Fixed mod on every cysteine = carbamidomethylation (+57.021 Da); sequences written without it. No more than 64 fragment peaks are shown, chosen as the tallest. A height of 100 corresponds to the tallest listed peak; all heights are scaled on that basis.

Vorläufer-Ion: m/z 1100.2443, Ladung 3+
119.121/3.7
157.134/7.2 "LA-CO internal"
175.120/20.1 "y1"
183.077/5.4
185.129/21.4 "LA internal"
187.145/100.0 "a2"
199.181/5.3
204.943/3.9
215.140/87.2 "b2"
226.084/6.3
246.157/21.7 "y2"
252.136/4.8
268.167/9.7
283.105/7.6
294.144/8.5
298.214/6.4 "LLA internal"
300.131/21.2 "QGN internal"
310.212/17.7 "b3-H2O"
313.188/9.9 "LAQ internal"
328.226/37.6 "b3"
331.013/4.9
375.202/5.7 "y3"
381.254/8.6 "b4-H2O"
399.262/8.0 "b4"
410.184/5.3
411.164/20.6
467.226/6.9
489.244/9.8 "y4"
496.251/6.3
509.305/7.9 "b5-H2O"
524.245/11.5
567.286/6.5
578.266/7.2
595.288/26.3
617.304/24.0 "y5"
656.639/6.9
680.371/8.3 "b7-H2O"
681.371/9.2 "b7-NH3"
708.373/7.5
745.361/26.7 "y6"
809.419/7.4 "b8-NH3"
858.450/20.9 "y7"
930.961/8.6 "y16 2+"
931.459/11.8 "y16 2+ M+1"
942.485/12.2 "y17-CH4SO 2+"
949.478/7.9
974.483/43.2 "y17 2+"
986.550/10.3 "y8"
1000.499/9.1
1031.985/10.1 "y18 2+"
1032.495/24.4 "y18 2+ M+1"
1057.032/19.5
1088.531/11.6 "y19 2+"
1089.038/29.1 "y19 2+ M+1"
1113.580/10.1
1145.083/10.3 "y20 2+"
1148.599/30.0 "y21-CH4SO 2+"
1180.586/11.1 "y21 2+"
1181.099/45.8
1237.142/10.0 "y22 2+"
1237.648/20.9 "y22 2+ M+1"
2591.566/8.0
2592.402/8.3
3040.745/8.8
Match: TLLAQGNQIALLDSPTALSM(+15.99)EEKLQQNEAR (confident, 99%)
Mods: oxidation on M20 | Calculated mass: 3297.6875 Da | Mass error: +7.2 ppm | Source protein: Kinesin-like protein KIF16B (KIF16B, Q96L93) | Taxon: Homo sapiens | Measured neutral mass: 3297.711 Da | Residues the ladder does not order: T1-L2, Q5-Q8, P15-E22

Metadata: Sampled organism(s): Homo sapiens. The protease used was trypsin. For these spectra the fragmentation method was HCD.